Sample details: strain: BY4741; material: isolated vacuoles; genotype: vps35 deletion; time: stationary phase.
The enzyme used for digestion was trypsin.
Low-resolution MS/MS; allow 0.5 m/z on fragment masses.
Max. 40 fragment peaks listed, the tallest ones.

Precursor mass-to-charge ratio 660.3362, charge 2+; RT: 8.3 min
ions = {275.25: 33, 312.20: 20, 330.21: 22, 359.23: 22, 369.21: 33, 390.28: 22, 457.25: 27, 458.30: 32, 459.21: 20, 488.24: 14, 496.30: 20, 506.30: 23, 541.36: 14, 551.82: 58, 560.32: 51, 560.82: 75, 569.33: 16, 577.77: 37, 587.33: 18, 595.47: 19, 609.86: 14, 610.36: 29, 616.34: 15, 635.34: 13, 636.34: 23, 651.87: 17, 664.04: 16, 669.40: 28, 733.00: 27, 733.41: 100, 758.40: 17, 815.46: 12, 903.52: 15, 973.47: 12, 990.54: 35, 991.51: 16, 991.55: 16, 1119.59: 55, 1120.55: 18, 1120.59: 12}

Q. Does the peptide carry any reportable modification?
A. None to report.

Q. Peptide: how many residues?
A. It has 12 residues.

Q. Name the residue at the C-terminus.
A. The residue is lysine (K).

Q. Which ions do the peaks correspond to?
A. 733.41: y6, 1119.59: y10, 560.32: y10²⁺, 990.54: y9, 275.25: y2, 457.25: b5-NH3, 330.21: b3, 390.28: y3, 312.20: b3-H2O, 1120.55: y10+i, 587.33: b6, 569.33: b6-H2O, 991.51: y9+i, 616.34: y5-H2O, 903.52: y8, 609.86: y11²⁺, 488.24: y4-NH3, 815.46: b8, 973.47: y9-NH3

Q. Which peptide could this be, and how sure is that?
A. TVESGIVEDDKK
Est. probability: 0.99

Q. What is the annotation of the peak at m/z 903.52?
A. The peak at m/z 903.52 is y8: the last 8 residues (GIVEDDKK), charge 1+.

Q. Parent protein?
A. Ran-specific GTPase-activating protein 2 (YRB2, P40517), residues 83 to 94.